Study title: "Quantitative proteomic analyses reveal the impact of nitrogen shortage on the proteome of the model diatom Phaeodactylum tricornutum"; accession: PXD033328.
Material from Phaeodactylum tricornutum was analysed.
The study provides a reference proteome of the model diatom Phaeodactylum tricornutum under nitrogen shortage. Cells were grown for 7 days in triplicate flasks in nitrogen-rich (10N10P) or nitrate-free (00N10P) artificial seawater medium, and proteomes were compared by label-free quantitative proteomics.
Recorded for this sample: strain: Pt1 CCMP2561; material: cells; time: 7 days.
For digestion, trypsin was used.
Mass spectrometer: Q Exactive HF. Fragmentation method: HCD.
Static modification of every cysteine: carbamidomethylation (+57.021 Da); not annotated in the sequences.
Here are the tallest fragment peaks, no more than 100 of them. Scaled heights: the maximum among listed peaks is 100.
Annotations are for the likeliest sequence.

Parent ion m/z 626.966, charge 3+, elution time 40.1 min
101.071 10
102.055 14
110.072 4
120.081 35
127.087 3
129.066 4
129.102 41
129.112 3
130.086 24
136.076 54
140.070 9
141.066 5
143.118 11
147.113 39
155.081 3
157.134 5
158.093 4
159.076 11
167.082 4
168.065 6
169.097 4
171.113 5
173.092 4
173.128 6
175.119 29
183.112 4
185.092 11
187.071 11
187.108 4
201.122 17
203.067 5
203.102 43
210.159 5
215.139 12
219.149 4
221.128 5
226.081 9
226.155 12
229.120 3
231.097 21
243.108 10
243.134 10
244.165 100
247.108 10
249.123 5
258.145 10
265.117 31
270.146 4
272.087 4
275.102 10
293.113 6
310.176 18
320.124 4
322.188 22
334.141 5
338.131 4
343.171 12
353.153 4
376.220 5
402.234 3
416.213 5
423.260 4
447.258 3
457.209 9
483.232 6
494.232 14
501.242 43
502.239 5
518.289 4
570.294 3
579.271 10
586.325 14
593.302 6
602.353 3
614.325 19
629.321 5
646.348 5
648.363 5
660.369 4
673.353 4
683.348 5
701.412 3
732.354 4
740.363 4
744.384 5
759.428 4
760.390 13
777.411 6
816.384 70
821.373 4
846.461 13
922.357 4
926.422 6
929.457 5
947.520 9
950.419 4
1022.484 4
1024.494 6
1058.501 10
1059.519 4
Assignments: 147.113 is y1, 244.165 is y2, 416.213 is y4, 579.271 is y5, 821.373 is y7, 950.419 is y8, 343.171 is b3, 501.242 is b5, 614.325 is b6, 816.384 is b8, 929.457 is b9, 1058.501 is b10, 129.102 is y1-H2O, 130.086 is y1-NH3, 226.155 is y2-H2O, 483.232 is b5-H2O, 683.348 is b7-H2O, 129.112 is a1, 586.325 is a6, 101.071 is imm. Q, 102.055 is imm. E, 136.076 is imm. Y
Ranked matches: {"RADGTISDLENQYGDPK": "firm, 99%"}
PTMs: none; Monoisotopic mass: 1877.8755 Da; Explained intensity: 44%; Bonds covered: 10 of 16; From protein: Uncharacterized protein (PTTT1_LOCUS54827, A0A8J9TG13); Neutral mass: 1877.876 Da